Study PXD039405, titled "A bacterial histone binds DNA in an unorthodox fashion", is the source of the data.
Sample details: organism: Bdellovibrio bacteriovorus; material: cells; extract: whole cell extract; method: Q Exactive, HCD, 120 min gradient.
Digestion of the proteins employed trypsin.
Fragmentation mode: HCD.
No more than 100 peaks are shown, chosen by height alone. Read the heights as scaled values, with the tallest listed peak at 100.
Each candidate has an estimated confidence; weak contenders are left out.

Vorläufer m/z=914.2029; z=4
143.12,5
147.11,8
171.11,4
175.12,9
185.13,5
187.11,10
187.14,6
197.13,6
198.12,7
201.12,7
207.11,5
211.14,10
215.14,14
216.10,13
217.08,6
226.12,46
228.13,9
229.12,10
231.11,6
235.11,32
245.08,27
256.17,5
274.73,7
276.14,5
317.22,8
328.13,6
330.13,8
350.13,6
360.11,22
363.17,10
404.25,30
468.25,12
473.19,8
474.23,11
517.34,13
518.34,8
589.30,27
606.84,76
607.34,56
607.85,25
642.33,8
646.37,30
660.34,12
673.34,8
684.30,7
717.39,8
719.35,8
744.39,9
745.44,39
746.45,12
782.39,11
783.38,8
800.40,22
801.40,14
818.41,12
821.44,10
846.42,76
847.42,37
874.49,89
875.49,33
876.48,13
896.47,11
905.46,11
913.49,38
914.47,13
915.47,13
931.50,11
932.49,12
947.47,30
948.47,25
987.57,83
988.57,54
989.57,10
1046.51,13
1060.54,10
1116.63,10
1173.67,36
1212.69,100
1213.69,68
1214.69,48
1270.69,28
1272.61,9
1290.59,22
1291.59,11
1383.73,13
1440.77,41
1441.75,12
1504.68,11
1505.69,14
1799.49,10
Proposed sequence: LTVQM(+15.99)AGTIDEDVDFSQFSLGGNPQIEVELSGLK
Estimated probability: 99%
Modified residues: oxidation on M5
Calculated mass: 3652.7818 Da
Intensity explained: 70%
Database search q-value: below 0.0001
Organism: Bdellovibrio bacteriovorus
Explained peaks: 147.11 y1, 317.22 y3, 404.25 y4, 517.34 y5, 646.37 y6, 745.44 y7, 874.49 y8, 987.57 y9, 1212.69 y11, 606.84 y11++, 1383.73 y13, 1440.77 y14, 215.14 b2, 589.30 b5, 660.34 b6, 818.41 b8, 931.50 b9, 1046.51 b10, 1290.59 b12, 1504.68 b14, 197.13 b2-H2O, 642.33 b6-H2O, 800.40 b8-H2O, 187.14 a2, 143.12 int. LG-CO, 171.11 int. LG, 198.12 int. PQ-CO, 201.12 int. TV, 207.11 int. FS-CO, 216.10 int. SQ, 217.08 int. DE-CO, 226.12 int. PQ, 228.13 int. VQ, 229.12 int. ID, 235.11 int. FS, 245.08 int. DE, 330.13 int. DVD, 350.13 int. DFS, 360.11 int. DED, 363.17 int. FSQ, 473.19 int. IDED, 518.34 y5 M+1, 607.34 y11++ M+1, 607.85 y11++ M+2, 746.45 y7 M+1, 801.40 b8-H2O M+1, 875.49 y8 M+1, 876.48 y8 M+2, 988.57 y9 M+1, 989.57 y9 M+2, 1213.69 y11 M+1, 1214.69 y11 M+2, 1291.59 b12 M+1, 1505.69 b14 M+1